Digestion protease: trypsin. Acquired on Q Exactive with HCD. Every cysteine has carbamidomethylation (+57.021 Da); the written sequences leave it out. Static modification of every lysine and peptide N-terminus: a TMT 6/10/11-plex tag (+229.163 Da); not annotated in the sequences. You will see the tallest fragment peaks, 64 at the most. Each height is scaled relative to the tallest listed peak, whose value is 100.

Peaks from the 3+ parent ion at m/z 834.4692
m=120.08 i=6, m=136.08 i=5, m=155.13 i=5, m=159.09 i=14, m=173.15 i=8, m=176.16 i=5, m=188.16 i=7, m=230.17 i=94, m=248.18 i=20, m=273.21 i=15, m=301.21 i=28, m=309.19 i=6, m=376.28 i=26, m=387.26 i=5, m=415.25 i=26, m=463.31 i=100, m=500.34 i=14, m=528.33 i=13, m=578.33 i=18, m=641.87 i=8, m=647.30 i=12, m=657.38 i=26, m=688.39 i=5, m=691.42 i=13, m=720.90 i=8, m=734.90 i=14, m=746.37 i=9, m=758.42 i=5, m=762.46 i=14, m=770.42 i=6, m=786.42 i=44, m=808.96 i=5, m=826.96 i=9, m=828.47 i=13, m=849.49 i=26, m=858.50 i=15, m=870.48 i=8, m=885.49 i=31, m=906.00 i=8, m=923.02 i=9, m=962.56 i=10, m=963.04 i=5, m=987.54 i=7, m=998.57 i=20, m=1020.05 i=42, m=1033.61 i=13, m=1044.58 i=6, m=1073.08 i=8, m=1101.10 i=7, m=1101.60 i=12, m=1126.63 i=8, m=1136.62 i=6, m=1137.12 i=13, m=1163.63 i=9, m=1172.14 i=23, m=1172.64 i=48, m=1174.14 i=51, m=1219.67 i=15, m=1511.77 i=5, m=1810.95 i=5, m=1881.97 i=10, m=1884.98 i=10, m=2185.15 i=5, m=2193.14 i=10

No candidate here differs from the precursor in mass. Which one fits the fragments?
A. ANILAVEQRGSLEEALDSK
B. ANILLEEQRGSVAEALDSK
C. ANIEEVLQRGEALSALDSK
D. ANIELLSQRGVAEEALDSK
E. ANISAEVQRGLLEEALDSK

Answer: C
The b and y ion matches total 14 for A, 15 for B, 30 for C, 16 for D and 14 for E.

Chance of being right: 99%
Assigned peaks:
cleaved tag 230.17
a1 273.21
b1 301.21
y1 376.28
a2 387.26
b2 415.25
y2 463.31
a3 500.34
b3 528.33
y3 578.33
b9 2+ 641.87
b4 657.38
y11 2+ 688.39
y4 691.42
b11 2+ 734.90
a5 758.42
y5 762.46
b12 2+ 770.42
b5 786.42
y13 2+ 808.96
b13 2+ 826.96
prec-H2O 3+ 828.47
y6 849.49
y14 2+ 858.50
b14 2+ 870.48
b6 885.49
b15 2+ 906.00
y15 2+ 923.02
y7 962.56
y16 2+ 987.54
b7 998.57
b17 2+ 1020.05
y8 1033.61
y18 2+ 1101.10
y18 2+ M+1 1101.60
b8 1126.63
y10 1219.67